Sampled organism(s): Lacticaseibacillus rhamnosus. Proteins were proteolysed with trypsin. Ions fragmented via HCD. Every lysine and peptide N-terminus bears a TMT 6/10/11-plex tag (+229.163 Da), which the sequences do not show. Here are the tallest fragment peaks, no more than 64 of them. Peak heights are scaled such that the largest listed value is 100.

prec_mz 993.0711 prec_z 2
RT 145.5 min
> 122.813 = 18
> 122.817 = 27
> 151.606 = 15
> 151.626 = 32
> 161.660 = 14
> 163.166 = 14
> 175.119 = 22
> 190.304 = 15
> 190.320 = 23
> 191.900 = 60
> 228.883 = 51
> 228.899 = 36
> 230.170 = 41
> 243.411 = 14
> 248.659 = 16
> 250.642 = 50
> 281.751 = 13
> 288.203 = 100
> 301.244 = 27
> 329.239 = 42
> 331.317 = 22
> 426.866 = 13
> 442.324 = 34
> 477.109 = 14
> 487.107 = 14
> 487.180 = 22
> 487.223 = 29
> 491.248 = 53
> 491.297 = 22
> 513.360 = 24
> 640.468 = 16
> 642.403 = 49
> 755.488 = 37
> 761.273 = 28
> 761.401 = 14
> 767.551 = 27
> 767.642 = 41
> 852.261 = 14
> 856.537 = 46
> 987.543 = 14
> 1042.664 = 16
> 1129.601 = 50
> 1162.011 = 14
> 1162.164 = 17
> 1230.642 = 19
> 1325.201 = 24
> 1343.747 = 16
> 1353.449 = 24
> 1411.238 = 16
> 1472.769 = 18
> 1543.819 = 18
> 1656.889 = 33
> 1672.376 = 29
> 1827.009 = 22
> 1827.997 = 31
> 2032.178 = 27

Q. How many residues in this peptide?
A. 16 residues.

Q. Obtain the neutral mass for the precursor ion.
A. Multiplying (m/z − 1.00728) by 2 gives a neutral mass of 1984.128 Da.

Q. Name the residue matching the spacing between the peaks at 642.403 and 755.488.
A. Difference 113.085, in line with leucine or isoleucine (L/I) (residue mass 113.084).

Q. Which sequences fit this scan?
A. VLAELTPVFQAPSDIR (secure, 99%)

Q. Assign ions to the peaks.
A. 175.119 is y1 | 288.203 is y2 | 1129.601 is y10 | 1230.642 is y11 | 1343.747 is y12 | 1472.769 is y13 | 1543.819 is y14 | 1656.889 is y15 | 329.239 is b1 | 442.324 is b2 | 513.360 is b3 | 642.403 is b4 | 755.488 is b5 | 856.537 is b6 | 301.244 is a1 | 230.170 is whole tag